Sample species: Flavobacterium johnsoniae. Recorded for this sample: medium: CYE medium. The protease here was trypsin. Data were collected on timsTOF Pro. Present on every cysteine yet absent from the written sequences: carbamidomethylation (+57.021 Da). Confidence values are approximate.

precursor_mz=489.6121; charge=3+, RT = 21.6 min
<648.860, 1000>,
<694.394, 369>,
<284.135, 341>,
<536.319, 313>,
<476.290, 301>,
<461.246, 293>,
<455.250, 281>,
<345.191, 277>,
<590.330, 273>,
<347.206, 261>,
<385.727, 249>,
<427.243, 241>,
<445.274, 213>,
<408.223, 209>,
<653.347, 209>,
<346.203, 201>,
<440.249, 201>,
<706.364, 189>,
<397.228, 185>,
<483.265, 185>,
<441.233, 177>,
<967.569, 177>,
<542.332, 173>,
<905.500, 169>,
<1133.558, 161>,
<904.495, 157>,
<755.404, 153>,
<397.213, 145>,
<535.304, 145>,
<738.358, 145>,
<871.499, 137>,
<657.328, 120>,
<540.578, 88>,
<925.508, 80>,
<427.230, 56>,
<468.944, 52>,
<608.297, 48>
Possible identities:
1) AVVETPKAEPVAQK [0.90]
Mods: none | Elemental formula: C65H111N17O21 | Monoisotopic mass: 1465.8140 Da | Precursor mass error: +0.3 ppm | Matched intensity: 30% | Cleavages seen: 5 of 13 | Protein: Dihydrolipoamide acetyltransferase component of pyruvate dehydrogenase complex (Fjoh_4988, A5F9X8) | Residues: 192-205 | Species: Flavobacterium johnsoniae
Marked peaks: 346.20 [y3], 445.27 [y4], 542.33 [y5], 967.57 [y9], 648.86 [y12^2+], 925.51 [b9], 427.24 [y8-NH3^2+], 590.33 [y11-H2O^2+]